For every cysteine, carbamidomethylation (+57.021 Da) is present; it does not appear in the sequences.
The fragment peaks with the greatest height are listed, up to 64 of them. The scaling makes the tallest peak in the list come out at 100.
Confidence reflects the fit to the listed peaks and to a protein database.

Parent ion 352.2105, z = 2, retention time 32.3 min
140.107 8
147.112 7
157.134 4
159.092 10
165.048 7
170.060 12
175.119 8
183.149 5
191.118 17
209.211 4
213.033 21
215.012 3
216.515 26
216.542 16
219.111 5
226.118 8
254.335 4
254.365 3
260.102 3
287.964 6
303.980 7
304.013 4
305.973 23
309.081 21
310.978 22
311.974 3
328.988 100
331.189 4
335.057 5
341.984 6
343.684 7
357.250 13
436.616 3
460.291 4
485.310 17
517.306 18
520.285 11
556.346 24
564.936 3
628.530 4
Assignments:
ion	m/z
y1 +K	147.112
y3 +PL	357.250
y5 +GA	485.310
y6 +A	556.346
b2 +FA	219.111
a2	191.118
Best match: FAGAPLK
Probability: 85%
Also possible: FAGAPIK [5%]
Mods: none; Molecular formula: C34H54N8O8; Error: -0.0 ppm; Explained intensity: 18%; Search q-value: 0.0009; Measured neutral mass: 702.406 Da

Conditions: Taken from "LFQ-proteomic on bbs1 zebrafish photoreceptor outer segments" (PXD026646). Organism of origin: Danio rerio. Sample details: material: photoreceptor outer segments (retina); genotype: bbs1 knockout; time: adult, 5 months; extract: sucrose gradient enriched outer segments. Digest: trypsin. Instrument = Q Exactive HF; fragmentation = HCD.